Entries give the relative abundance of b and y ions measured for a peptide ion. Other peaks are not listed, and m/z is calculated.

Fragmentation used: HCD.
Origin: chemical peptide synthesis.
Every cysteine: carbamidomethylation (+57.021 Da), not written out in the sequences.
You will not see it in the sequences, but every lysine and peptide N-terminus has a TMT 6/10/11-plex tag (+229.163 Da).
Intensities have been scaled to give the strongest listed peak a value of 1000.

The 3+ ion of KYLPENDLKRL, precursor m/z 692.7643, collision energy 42
375.749|1000 = b2 2+
379.776|890 = y4 2+
432.291|720 = b3 2+
323.234|600 = y3 2+
587.428|540 = b1
294.218|470 = b1 2+
1213.710|390 = y8
750.491|350 = b2
758.545|350 = y4
494.311|330 = y6 2+
863.576|290 = b3
659.874|280 = b7 2+
607.359|190 = y8 2+
645.461|190 = y3
545.339|140 = b5 2+
288.203|130 = y2
1318.741|130 = b7
895.045|120 = b9 2+
987.615|90 = y6
437.290|80 = y5 2+
1089.671|80 = b5
1326.794|60 = y9
1489.858|60 = y10
745.432|50 = y10 2+
663.901|40 = y9 2+
1116.657|40 = y7
132.102|30 = y1
602.361|30 = b6 2+
716.416|30 = b8 2+
1203.714|30 = b6
480.818|20 = b4 2+
1431.825|20 = b8

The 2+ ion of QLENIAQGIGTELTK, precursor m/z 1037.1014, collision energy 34
358.229|1000 = b1
376.276|710 = y1
714.398|620 = b4
600.355|530 = b3
477.323|510 = y2
471.313|470 = b2
827.482|430 = b5
877.519|430 = y6
590.407|370 = y3
898.520|300 = b6
1047.625|300 = y8
1026.578|230 = b7
1246.720|210 = y10
719.450|130 = y4
1083.600|130 = b8
1175.683|110 = y9
1196.684|110 = b9
820.498|80 = y5
990.603|80 = y7
1359.804|40 = y11
1473.847|30 = y12
1253.705|20 = b10
1354.753|20 = b11
1483.795|20 = b12
1602.890|10 = y13

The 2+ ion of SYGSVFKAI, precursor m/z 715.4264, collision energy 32
614.361|1000 = b7 2+
649.879|950 = b8 2+
317.202|420 = b1
707.465|330 = y4
723.387|310 = b5
950.587|270 = y7
1113.651|250 = y8
480.266|240 = b2
624.319|220 = b4
560.397|210 = y3
870.456|200 = b6
537.287|120 = b3
893.566|110 = y6
806.534|100 = y5

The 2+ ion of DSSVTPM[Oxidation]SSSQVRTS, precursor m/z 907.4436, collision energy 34
719.377|1000 = b5
618.330|640 = b4
345.197|610 = b1
519.261|480 = b3
590.326|390 = y5
432.229|260 = b2
1095.510|200 = y10
764.390|170 = y7
851.422|170 = y8
1196.558|100 = y11
677.358|90 = y6
804.398|80 = b13 2+
854.922|80 = b14 2+
363.199|60 = y3
462.267|60 = y4
1469.690|60 = y14
548.259|30 = y10 2+
963.465|30 = b7
207.098|20 = y2
1382.658|20 = y13

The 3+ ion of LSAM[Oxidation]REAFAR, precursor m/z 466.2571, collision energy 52
175.119|1000 = y1
430.286|660 = b2
343.254|540 = b1
501.323|350 = b3
464.262|320 = y4
593.304|190 = y5
246.156|170 = y2
393.224|170 = y3
375.206|40 = y6 2+